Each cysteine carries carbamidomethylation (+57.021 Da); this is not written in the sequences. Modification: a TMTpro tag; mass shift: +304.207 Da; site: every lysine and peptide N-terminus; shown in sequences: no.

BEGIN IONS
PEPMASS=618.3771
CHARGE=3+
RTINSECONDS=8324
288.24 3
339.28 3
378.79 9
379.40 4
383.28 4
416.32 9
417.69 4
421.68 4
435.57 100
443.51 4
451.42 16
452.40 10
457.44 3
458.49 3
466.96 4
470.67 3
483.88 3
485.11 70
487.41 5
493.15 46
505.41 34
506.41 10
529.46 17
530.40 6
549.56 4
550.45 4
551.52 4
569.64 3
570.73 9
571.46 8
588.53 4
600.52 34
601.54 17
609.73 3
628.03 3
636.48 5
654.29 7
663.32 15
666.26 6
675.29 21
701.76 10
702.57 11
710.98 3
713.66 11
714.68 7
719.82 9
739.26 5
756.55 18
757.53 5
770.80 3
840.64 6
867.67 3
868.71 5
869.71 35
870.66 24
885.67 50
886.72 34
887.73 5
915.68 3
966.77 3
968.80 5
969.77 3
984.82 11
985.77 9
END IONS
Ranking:
  SIPPGLVN(deam)GLALQLR | strong, 95%
Mods: deamidation on N8 | Calculated monoisotopic mass: 1852.1107 Da | Error: -0.6 ppm | Cleavages seen: 9 of 14 | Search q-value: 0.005 | Taxon: Homo sapiens | Neutral mass: 1852.109 Da | Order not fixed by the main ion series: S1-I2, P3-G5, N8-G9, L14-R15
Assigned peaks:
288.24 y2
416.32 y3
435.57 b6^2
443.51 y8^2
485.11 b7^2
487.41 b2-H2O
493.15 y9^2
505.41 b2
506.41 b2 13C
529.46 y4
530.40 y4 13C
549.56 y10^2
600.52 y5
601.54 y5 13C
663.32 b11^2
675.29 y13^2
713.66 y6
714.68 y6 13C
719.82 b12^2
756.55 b5
757.53 b5 13C
869.71 b6
870.66 b6 13C
885.67 y8
886.72 y8 13C
968.80 b7
969.77 b7 13C
984.82 y9

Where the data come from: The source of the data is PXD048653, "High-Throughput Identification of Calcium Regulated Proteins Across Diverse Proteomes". Organism of origin: Homo sapiens. Recorded for this sample: strain: HEK293T; material: cell lysate, soluble fraction after heating; treatment: thermal gradient 42-62 °C (PISA). The proteins had been digested by trypsin. Run on Orbitrap Eclipse, fragmented with CID. Fragment masses are of low resolution, good to about 0.5 m/z.